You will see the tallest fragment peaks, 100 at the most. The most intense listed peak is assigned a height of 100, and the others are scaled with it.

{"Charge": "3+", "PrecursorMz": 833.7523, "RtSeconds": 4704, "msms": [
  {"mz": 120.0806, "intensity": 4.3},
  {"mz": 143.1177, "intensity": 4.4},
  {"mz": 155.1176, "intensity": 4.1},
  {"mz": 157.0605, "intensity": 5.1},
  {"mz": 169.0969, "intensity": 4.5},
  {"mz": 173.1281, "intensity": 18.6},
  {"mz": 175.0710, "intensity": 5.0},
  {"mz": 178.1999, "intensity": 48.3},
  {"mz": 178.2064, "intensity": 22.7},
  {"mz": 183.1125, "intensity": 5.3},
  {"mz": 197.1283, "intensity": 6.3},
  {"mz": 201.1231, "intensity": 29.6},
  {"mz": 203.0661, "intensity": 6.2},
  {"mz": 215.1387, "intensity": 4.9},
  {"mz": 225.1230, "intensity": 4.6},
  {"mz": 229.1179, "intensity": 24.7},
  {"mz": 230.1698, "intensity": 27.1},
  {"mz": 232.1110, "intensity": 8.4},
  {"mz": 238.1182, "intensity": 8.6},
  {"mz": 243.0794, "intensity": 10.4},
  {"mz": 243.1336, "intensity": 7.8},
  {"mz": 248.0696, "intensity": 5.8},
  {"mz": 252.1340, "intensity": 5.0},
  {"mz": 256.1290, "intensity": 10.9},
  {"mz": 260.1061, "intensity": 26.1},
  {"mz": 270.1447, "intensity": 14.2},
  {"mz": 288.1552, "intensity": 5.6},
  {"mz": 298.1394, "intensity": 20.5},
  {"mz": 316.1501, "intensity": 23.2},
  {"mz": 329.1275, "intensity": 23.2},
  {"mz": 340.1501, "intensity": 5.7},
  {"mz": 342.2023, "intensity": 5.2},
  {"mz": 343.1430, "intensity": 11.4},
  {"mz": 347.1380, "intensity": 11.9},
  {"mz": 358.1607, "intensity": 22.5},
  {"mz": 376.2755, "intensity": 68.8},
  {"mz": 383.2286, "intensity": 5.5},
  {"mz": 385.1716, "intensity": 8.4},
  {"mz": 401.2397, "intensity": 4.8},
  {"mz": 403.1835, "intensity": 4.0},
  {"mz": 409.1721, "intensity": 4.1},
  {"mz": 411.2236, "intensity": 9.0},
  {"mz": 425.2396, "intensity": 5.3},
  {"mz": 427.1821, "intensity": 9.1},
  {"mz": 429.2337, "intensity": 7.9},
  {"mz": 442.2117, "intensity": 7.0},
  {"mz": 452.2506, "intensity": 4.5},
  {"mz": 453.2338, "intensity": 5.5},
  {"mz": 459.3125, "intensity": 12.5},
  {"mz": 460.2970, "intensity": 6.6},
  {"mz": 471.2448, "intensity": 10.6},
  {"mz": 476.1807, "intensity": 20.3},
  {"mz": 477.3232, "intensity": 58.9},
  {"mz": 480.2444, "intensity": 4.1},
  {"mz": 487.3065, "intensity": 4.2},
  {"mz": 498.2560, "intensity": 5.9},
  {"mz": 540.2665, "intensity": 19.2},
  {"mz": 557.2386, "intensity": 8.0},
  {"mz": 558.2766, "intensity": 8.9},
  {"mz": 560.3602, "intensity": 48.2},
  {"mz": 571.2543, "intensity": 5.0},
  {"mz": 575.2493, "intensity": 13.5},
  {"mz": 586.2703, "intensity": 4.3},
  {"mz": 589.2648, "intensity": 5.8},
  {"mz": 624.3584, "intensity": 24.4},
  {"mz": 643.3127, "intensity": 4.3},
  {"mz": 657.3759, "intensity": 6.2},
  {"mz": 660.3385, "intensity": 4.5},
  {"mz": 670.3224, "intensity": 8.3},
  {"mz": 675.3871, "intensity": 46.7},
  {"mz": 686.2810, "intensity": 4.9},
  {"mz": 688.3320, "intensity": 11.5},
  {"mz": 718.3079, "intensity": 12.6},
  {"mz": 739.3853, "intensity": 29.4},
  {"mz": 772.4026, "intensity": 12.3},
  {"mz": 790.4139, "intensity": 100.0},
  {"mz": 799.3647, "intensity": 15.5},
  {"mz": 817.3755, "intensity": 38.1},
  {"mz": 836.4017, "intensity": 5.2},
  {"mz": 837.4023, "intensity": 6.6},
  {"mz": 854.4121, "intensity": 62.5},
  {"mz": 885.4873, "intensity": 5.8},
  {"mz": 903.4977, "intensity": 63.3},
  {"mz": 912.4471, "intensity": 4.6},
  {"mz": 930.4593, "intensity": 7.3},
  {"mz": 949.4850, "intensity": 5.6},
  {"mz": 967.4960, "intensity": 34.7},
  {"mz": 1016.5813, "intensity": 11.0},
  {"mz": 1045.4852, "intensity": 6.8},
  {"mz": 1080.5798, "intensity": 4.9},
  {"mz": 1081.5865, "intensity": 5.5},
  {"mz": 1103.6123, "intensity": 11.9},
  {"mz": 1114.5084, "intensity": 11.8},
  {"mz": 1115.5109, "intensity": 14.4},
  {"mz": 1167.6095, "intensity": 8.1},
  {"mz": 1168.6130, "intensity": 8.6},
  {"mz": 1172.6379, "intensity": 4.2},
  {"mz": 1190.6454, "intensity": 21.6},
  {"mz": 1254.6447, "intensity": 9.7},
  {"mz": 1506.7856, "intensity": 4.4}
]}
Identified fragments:
376.2755,y1
477.3232,y2
624.3584,y3
739.3853,y4
854.4121,y5
967.4960,y6
1080.5798,y7
1167.6095,y8
1254.6447,y9
260.1061,b2
347.1380,b3
575.2493,b5
688.3320,b6
817.3755,b7
930.4593,b8
1045.4852,b9
459.3125,y2-H2O
460.2970,y2-NH3
560.3602,y3-CH4SO
675.3871,y4-CH4SO
790.4139,y5-CH4SO
836.4017,y5-H2O
903.4977,y6-CH4SO
949.4850,y6-H2O
1016.5813,y7-CH4SO
1103.6123,y8-CH4SO
1190.6454,y9-CH4SO
329.1275,b3-H2O
442.2117,b4-H2O
557.2386,b5-H2O
670.3224,b6-H2O
799.3647,b7-H2O
912.4471,b8-H2O
1114.5084,b10-H2O
232.1110,a2
660.3385,a6
270.1447,int. SLS-H2O
288.1552,int. SLS
298.1394,int. SID-H2O
316.1501,int. SID
340.1501,int. DLE-H2O
342.2023,int. IDL
358.1607,int. DLE
401.2397,int. LSSL
403.1835,int. DSLS
429.2337,int. SIDL
471.2448,int. IDLE
476.1807,int. C[Carbamidomethyl]SID
230.1698,whole tag
1081.5865,y7 13C
1115.5109,b10-H2O 13C
1168.6130,y8 13C
Proposed peptide: VC[Carbamidomethyl]SIDLEIDSLSSLLDDM[Oxidation]TK[TMT6plex] [0.99]
Mods: carbamidomethylation on C2, oxidation on M18 and a TMT 6/10/11-plex tag on K20; Monoisotopic mass: 2498.2335 Da; Intensity explained: 71%; Cleavages seen: 16 of 19; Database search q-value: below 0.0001; Source protein: Zyxin (Zyx, Q62523); Position in protein: 142-161; Organism: Mus musculus; Precursor neutral mass: 2498.235 Da

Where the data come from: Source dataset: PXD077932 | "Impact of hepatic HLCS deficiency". Material from Mus musculus was analysed. Conditions of this sample: run type: fraction series; material: liver; genotype: Hlcs floxed; time: 24 h fasted; tmt mix: eGFP-injected control and iCre-injected Hlcs liver knockout; fraction: 15. Digestion of the proteins employed trypsin. The measurements used Orbitrap Fusion Lumos as the mass spectrometer and HCD for fragmentation.